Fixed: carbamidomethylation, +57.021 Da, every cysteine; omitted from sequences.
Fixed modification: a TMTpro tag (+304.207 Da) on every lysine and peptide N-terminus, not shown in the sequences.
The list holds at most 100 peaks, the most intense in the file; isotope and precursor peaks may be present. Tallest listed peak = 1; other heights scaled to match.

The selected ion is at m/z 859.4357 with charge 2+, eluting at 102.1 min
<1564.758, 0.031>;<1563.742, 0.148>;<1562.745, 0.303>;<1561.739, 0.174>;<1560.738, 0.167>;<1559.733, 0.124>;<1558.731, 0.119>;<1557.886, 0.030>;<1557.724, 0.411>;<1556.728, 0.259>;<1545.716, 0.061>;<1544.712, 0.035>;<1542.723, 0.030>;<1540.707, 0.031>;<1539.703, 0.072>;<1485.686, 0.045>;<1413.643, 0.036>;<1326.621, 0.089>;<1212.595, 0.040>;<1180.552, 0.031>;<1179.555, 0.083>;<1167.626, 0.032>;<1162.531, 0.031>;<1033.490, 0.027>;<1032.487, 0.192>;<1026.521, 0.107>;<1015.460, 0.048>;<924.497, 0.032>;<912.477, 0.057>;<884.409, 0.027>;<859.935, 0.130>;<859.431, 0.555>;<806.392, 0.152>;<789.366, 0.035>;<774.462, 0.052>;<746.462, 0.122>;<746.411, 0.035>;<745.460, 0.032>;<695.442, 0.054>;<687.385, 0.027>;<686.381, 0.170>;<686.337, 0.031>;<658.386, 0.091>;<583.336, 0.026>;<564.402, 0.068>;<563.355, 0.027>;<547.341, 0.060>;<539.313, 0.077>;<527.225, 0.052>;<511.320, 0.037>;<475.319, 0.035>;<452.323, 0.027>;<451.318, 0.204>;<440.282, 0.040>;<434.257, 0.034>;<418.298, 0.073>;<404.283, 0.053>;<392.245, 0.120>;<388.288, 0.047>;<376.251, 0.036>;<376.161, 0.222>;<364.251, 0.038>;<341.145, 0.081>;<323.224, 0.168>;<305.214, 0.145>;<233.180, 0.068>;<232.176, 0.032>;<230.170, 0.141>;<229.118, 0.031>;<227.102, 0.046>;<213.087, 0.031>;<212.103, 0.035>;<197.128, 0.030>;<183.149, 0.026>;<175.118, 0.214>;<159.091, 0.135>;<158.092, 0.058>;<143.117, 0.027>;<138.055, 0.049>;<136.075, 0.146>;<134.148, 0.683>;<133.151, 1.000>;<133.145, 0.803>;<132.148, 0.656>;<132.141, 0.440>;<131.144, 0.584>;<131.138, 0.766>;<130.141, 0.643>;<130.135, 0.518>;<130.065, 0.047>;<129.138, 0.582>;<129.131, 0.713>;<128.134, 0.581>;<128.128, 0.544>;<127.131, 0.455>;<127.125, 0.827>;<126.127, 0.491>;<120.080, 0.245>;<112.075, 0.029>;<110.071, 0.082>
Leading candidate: SFFPENWLW[Dioxidation]R
Match confidence: fairly high
Monoisotopic mass: 1716.8585 Da
Mass error: -1.0 ppm
Cleavages seen: 7 of 9
Precursor neutral mass: 1716.857 Da
Residues whose order the peaks leave open: P4-E5, L8-W9
Peak annotations: {"133.151": "reporter", "127.125": "reporter", "133.145": "reporter", "131.138": "reporter", "129.131": "reporter", "134.148": "reporter", "132.148": "reporter", "130.141": "reporter", "131.144": "reporter", "129.138": "reporter", "128.134": "reporter", "859.431": "parent(2+)", "128.128": "reporter", "130.135": "reporter", "126.127": "reporter", "127.131": "reporter", "132.141": "reporter", "120.080": "immonium F", "376.161": "y2-17", "175.118": "y1", "1032.487": "y7", "686.381": "b3", "806.392": "y5", "305.214": "cleaved tag", "159.091": "immonium W", "859.935": "parent(2+) 13C", "392.245": "b1", "1026.521": "b6", "658.386": "a3", "1326.621": "y9", "1179.555": "y8", "341.145": "int PEN", "539.313": "b2", "158.092": "y1-17", "912.477": "b5", "527.225": "int PENW", "1015.460": "y7-17", "1212.595": "b7", "364.251": "a1", "511.320": "a2", "789.366": "y5-17", "1180.552": "y8 13C", "1162.531": "y8-17", "687.385": "b3 13C", "1033.490": "y7 13C"}

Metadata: Organism(s): Homo sapiens. Enzyme used for proteolysis: trypsin. Instrument used: Orbitrap Exploris 480. Fragmentation used: HCD.